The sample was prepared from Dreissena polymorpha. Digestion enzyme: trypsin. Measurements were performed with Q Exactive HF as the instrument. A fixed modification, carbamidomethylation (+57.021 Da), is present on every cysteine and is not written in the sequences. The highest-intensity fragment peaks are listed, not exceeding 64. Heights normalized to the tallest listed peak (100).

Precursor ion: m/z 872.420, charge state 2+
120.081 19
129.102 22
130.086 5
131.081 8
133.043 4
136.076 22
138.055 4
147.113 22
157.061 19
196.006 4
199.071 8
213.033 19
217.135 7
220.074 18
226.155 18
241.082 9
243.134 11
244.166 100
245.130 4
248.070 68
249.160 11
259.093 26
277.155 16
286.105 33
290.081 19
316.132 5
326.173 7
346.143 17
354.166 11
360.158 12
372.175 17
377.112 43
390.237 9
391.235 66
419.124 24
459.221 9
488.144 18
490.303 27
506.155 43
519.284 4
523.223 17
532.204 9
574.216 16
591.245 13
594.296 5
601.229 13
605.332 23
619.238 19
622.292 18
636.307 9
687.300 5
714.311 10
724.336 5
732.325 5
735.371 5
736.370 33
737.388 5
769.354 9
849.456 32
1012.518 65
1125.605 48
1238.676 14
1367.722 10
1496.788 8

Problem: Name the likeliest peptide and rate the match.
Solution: SCEELLYIMDVFPK [near certain, 99%]

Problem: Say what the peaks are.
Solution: {"imm(F)": 120.081, "y1-H2O": 129.102, "y1-NH3": 130.086, "imm(C(cam))": 133.043, "imm(Y)": 136.076, "y1": 147.113, "a2": 220.074, "y2-H2O": 226.155, "int. EE-H2O": 241.082, "int. EL": 243.134, "y2": 244.166, "int. IM": 245.130, "b2": 248.070, "int. LY-CO": 249.160, "int. EE": 259.093, "int. LY": 277.155, "int. CE": 290.081, "int. MDV": 346.143, "int. EEL-H2O": 354.166, "int. IMD": 360.158, "int. EEL": 372.175, "b3": 377.112, "int. LLY": 390.237, "y3": 391.235, "int. CEE": 419.124, "int. DVFP": 459.221, "b4-H2O": 488.144, "y4": 490.303, "b4": 506.155, "int. ELLY": 519.284, "int. YIMD": 523.223, "int. CEEL": 532.204, "a5": 591.245, "b5-H2O": 601.229, "y5": 605.332, "b5": 619.238, "b6-H2O": 714.311, "b6": 732.325, "y6": 736.370, "y7": 849.456, "y8": 1012.518, "y9": 1125.605, "y10": 1238.676, "y11": 1367.722}